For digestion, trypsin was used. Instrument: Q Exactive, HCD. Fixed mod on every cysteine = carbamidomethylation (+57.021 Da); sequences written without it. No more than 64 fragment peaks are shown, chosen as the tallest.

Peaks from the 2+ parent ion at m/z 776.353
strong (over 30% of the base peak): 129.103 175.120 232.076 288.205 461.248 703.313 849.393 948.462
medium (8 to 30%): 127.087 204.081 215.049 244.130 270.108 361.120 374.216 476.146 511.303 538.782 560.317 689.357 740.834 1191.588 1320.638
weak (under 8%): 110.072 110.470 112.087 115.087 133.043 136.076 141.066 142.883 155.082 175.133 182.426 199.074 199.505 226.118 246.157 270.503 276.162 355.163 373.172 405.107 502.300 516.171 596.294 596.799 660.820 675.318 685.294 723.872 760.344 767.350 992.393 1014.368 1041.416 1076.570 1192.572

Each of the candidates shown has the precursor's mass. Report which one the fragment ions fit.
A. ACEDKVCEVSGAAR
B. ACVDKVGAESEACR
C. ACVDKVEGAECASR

Option: A; peptide: ACEDKVCEVSGAAR. Ion types: b and y; matched: 20 for A, 5 for B and 5 for C.

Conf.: 99%
Peak labels: y8 at 849.393; y9 at 948.462; b2 at 232.076; b6 at 703.313; y5 at 461.248; y1 at 175.120; b4 at 476.146; y6 at 560.317; y11 at 1191.588; y10²⁺ at 538.782; y12 at 1320.638; a2 at 204.081; y4 at 374.216; y7 at 689.357; b3 at 361.120; y13²⁺ at 740.834; int(DK) at 244.130; int(CED) at 405.107; int(EDK) at 373.172; a6 at 675.318; y12²⁺ at 660.820; y10 at 1076.570; precursor-H2O²⁺ at 767.350; int(EDK-H2O) at 355.163; b6-H2O at 685.294; b8 at 992.393; y11²⁺ at 596.294; immonium C(cam) at 133.043; y2 at 246.157; immonium R-NH3 at 112.087